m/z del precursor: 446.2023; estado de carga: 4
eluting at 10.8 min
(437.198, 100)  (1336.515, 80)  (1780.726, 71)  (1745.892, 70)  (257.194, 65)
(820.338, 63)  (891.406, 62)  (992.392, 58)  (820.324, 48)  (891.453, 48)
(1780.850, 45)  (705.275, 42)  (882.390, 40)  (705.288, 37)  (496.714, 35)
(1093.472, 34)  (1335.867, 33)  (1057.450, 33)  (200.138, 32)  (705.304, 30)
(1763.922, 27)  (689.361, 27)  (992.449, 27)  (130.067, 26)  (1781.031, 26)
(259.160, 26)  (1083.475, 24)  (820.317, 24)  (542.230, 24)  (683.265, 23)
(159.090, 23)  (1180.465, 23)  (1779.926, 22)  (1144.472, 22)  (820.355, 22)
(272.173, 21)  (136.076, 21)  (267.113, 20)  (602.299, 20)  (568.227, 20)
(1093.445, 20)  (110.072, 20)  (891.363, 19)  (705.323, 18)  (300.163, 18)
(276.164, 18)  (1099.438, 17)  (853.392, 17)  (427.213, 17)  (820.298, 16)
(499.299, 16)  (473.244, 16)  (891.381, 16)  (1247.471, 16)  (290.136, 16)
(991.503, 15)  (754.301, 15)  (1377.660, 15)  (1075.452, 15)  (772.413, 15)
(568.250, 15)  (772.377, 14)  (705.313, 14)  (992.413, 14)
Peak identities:
- y3 +RDH, 427.213
- y4 +D, 542.230
- y5 +Y, 705.288
- y6 +D, 820.324
- y7 +A, 891.363
- y8 +T, 992.413
- y8++, 496.714
- y9 +T, 1093.445
- y10 +S, 1180.465
- b2 +AK, 200.138
- b4 +LW, 499.299
- b5 +C, 602.299
- b6 +S, 689.361
- b8 +TT, 891.453
- y9-H2O, 1075.452
- b7-H2O, 772.377
- b9-NH3++, 473.244
- p++, 891.406
- internal STT, 290.136
- imm(H), 110.072
- imm(Y), 136.076
- imm(W), 159.090
Candidates, best first:
* AKLWCSTTADYDRDH (99%)
Molecular formula: C76H112N22O26S | Monoisotopic mass: 1780.7839 Da | Precursor error: -2.1 ppm | Intensity explained: 30% | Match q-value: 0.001 | Protein: Cation-independent mannose-6-phosphate receptor (IGF2R, P11717) | Protein positions: 1923-1937

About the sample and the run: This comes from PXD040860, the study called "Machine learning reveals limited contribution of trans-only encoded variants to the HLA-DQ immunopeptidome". The sample was obtained from Homo sapiens. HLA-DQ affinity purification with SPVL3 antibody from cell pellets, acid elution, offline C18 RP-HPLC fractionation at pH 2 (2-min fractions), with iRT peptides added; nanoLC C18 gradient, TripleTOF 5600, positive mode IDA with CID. Experimental condition: run type: fraction series; strain: IHW09060; material: HLA-homozygous B lymphoblastoid cells; medium: RPMI with 15% fetal bovine serum and sodium pyruvate; extract: HLA-DQ-bound peptides (SPVL3 antibody affinity eluate); fraction: RP-HPLC fraction 19. No protease step here; the peptides were measured undigested. Instrument: TripleTOF 5600.